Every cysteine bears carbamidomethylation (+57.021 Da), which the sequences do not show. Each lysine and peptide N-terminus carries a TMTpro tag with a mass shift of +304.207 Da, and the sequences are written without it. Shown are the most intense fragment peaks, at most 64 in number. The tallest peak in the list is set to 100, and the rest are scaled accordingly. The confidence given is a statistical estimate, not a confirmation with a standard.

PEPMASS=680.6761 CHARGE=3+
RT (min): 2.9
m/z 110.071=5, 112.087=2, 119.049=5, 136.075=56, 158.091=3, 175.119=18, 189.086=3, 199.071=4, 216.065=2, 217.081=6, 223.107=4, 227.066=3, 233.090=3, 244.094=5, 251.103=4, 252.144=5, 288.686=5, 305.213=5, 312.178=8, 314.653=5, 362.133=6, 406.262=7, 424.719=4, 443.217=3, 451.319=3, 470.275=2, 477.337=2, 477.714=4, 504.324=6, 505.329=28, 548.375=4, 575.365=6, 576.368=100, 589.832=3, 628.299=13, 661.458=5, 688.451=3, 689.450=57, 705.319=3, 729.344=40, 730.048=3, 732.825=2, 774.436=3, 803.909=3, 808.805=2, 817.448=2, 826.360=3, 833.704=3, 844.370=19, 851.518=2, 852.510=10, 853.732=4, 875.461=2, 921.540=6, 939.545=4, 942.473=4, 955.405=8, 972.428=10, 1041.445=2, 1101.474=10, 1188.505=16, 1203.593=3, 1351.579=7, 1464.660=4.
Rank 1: TVAIYSEQDTGQMHR (confident, 99%)
Mods: only the fixed ones | Theoretical neutral mass: 2039.0067 Da | Precursor mass error: -0.1 ppm | From protein: Pyruvate carboxylase, mitochondrial (PC, P11498) | Neutral mass: 2039.006 Da
Assigned peaks:
m/z 110.071=5 = imm(H), 112.087=2 = imm(R-NH3), 119.049=5 = unknown, 136.075=56 = imm(Y), 158.091=3 = y1-NH3, 175.119=18 = y1, 189.086=3 = int. SE-CO, 199.071=4 = int. SE-H2O, 216.065=2 = unknown, 217.081=6 = int. SE, 223.107=4 = int. YS-CO, 227.066=3 = unknown, 233.090=3 = int. YS-H2O, 244.094=5 = int. QD, 251.103=4 = int. YS, 252.144=5 = unknown, 288.686=5 = unknown, 305.213=5 = tag ion, 312.178=8 = y2, 314.653=5 = y5 2+, 362.133=6 = unknown, 406.262=7 = b1, 424.719=4 = unknown, 443.217=3 = y3, 451.319=3 = unknown, 470.275=2 = unknown, 477.337=2 = a2, 477.714=4 = y8-H2O 2+, 504.324=6 = unknown, 505.329=28 = b2, 548.375=4 = a3, 575.365=6 = unknown, 576.368=100 = b3, 589.832=3 = unknown, 628.299=13 = y5, 661.458=5 = a4, 688.451=3 = unknown, 689.450=57 = b4, 705.319=3 = unknown, 729.344=40 = y6, 730.048=3 = unknown, 732.825=2 = y12 2+, 774.436=3 = unknown, 803.909=3 = unknown, 808.805=2 = unknown, 817.448=2 = unknown, 826.360=3 = y7-H2O, 833.704=3 = unknown, 844.370=19 = y7, 851.518=2 = unknown, 852.510=10 = b5, 853.732=4 = unknown, 875.461=2 = unknown, 921.540=6 = b6-H2O, 939.545=4 = b6, 942.473=4 = unknown, 955.405=8 = y8-NH3, 972.428=10 = y8, 1041.445=2 = unknown, 1101.474=10 = y9, 1188.505=16 = y10, 1203.593=3 = unknown, 1351.579=7 = y11, 1464.660=4 = y12.

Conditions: The origin of the sample is Homo sapiens. Sample conditions: run type: fraction series; material: spinal cord tissue; extract: high-pH reversed-phase peptide fraction; fraction: 62. The protein sample was treated with trypsin for digestion. Fragmentation by HCD; spectra measured on Orbitrap Astral.